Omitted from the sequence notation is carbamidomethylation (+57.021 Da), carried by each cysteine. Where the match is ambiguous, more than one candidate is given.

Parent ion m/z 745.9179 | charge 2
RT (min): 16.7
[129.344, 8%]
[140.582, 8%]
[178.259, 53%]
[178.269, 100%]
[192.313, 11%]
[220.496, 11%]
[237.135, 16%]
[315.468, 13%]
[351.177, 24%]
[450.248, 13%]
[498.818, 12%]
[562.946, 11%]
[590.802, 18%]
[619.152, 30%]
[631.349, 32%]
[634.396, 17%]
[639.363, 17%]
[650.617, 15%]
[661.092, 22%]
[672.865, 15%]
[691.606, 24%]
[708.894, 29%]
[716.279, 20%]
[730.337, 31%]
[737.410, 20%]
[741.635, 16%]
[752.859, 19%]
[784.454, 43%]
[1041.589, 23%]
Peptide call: VNHVEKPPKVESK (90%)
Elemental formula: C66H111N19O20
Monoisotopic mass: 1489.8253 Da
Precursor mass error: -2.7 ppm
Share of listed intensity explained: 23%
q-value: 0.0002
Stretches of unproven order: V1-N2, E5-K6, P7-S12
Fragment annotation: b3 351.177, b4 450.248, y11++ 639.363, b12++ 672.865, parent-NH3++ 737.410, y7 784.454, y9 1041.589

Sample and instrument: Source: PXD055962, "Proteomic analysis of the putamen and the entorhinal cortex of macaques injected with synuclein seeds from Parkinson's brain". Experimental condition: organism: Papio (baboon). The enzyme used for digestion was trypsin. MS2 spectra: HCD, acquired on Orbitrap Fusion Lumos.